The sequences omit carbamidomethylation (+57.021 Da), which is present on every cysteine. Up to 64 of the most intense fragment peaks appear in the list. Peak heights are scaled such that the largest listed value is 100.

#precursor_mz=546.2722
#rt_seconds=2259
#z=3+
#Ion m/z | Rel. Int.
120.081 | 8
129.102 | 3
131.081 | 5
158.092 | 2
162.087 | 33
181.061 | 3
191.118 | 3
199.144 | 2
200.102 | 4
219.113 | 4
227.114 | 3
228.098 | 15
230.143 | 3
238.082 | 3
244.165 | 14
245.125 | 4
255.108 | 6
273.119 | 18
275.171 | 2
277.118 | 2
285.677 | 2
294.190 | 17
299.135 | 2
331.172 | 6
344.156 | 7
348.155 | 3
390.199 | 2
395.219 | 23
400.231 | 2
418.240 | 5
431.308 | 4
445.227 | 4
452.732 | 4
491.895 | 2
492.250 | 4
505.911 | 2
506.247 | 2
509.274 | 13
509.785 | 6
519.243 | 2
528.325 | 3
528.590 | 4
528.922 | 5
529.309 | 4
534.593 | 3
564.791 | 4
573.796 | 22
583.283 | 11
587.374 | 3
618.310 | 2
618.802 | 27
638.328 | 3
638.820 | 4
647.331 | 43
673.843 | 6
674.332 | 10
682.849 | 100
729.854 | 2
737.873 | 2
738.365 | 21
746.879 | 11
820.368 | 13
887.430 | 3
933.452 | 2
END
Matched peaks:
587.37 → y5
294.19 → y5^2
395.22 → y7^2
452.73 → y8^2
509.27 → y9^2
573.80 → y10^2
647.33 → y11^2
682.85 → y12^2
746.88 → y13^2
273.12 → b2
344.16 → b3
129.10 → y1-H2O
285.68 → y5-NH3^2
887.43 → y8-NH3
564.79 → y10-H2O^2
638.33 → y11-H2O^2
638.82 → y11-NH3^2
673.84 → y12-H2O^2
674.33 → y12-NH3^2
737.87 → y13-H2O^2
738.37 → y13-NH3^2
255.11 → b2-H2O
245.13 → a2
191.12 → internal-AF-CO
200.10 → internal-QA
219.11 → internal-AF
277.12 → internal-FE
348.16 → internal-AFE
390.20 → internal-FEL
120.08 → immonium F
Assignment: [Carbamyl]-TQAFELDSDARRGK - probable, 85%
Modifications: carbamylation on the N-terminus | Matched intensity: 63% | Bond coverage: 8 of 13 | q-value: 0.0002 | Order not shown by the fragments: S8-D9, A10-K14

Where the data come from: The proteins underwent trypsin digestion. MS instrument: Orbitrap Exploris 480 | fragmentation: HCD.